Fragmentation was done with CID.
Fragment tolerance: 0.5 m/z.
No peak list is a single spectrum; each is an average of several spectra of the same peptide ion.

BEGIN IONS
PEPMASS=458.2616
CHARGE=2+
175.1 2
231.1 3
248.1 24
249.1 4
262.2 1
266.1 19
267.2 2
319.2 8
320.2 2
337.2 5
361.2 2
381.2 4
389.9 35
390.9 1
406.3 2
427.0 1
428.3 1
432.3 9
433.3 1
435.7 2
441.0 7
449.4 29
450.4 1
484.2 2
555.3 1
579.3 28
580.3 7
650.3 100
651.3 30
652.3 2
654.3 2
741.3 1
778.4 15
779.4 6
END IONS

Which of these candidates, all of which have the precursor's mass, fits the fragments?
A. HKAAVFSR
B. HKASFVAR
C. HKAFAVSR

Answer: C
Totals of matched b and y ions: 10 for A, 8 for B and 14 for C.

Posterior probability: 99%
Interpreted peaks: 175.1 is y1; 361.2 is y3; 432.3 is y4; 579.3 is y5; 650.3 is y6; 778.4 is y7; 389.9 is y7++; 266.1 is b2; 337.2 is b3; 484.2 is b4; 555.3 is b5; 654.3 is b6; 248.1 is b2-H2O; 319.2 is b3-H2O; 449.4 is precursor-H2O++; 433.3 is y4 iso1; 580.3 is y5 iso1; 651.3 is y6 iso1; 779.4 is y7 iso1